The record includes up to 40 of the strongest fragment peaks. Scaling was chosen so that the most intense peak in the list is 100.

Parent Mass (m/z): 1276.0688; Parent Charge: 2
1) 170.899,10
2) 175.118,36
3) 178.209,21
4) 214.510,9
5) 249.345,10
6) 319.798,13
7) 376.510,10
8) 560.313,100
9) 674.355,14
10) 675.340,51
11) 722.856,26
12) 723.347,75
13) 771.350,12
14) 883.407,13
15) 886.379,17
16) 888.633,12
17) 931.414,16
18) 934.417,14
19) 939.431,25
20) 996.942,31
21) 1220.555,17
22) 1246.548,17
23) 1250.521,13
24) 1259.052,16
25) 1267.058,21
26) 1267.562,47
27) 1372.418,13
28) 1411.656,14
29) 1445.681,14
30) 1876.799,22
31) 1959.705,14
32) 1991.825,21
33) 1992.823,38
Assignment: IGQMENNFGDAHFRGSDN(deam)GNTIR, probability 90%
Formula: C105H159N35O38S; Precursor error: -3.0 ppm; Explained intensity: 63%; Backbone bonds with an ion: 5 of 22; Source protein: Porin (Fjoh_1779, A5FJ03); Location: 168-190; Taxon: Flavobacterium johnsoniae; Observed mass: 2550.123 Da; Residues whose order the peaks leave open: I1-E5, N6-D10, A11-D17, G19-I22
Annotation:
* 560.313 = y5
* 723.347 = y13^2
* 675.340 = y6
* 1267.562 = precursor-17^2
* 1992.823 = b18+i
* 175.118 = y1
* 996.942 = y18^2
* 1876.799 = b17
* 1267.058 = precursor-18^2
* 1991.825 = b18
* 1220.555 = y11-17
* 931.414 = y17-17^2
* 1445.681 = y13

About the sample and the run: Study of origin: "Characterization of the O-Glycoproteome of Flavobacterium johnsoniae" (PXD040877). Sample origin: Flavobacterium johnsoniae UW101. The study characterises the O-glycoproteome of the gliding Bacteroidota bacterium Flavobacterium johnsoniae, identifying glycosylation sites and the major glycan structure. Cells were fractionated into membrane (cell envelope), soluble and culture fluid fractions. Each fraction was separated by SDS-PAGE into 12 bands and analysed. Digestion enzyme: trypsin. The mass spectrometer used for acquisition was Orbitrap Fusion Lumos.